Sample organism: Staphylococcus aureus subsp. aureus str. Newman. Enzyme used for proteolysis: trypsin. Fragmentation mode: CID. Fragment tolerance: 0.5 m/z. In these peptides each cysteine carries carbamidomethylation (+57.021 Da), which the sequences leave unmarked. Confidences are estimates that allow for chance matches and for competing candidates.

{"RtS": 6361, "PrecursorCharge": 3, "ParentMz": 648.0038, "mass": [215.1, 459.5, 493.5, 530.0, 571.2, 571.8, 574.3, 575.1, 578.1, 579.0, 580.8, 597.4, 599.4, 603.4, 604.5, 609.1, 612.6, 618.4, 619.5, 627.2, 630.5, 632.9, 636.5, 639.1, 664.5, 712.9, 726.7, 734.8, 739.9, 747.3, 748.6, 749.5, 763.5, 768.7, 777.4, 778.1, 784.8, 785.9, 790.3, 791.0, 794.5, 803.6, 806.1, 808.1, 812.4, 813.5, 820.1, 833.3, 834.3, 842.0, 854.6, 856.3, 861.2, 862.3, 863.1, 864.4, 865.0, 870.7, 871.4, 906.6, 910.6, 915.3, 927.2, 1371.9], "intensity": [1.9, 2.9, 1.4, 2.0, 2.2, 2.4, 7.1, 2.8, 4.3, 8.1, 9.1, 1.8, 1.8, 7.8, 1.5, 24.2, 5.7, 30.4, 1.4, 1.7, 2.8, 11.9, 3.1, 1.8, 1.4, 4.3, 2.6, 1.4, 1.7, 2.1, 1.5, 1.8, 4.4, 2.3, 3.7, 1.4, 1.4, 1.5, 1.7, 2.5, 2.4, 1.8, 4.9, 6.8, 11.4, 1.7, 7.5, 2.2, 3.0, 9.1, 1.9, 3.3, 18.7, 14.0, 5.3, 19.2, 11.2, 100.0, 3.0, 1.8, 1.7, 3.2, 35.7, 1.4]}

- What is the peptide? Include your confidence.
  ITLGFKEDQYKETWLA
Reliability: almost certain, 99%

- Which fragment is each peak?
  * 580.8 = b14+++
* 618.4 = b15+++
* 632.9 = y10-H2O++
* 747.3 = y6
* 777.4 = b13++
* 808.1 = y13++
* 861.2 = b14-H2O++
* 864.4 = y14++
* 870.7 = b14++
* 915.3 = y15++
* 927.2 = b15++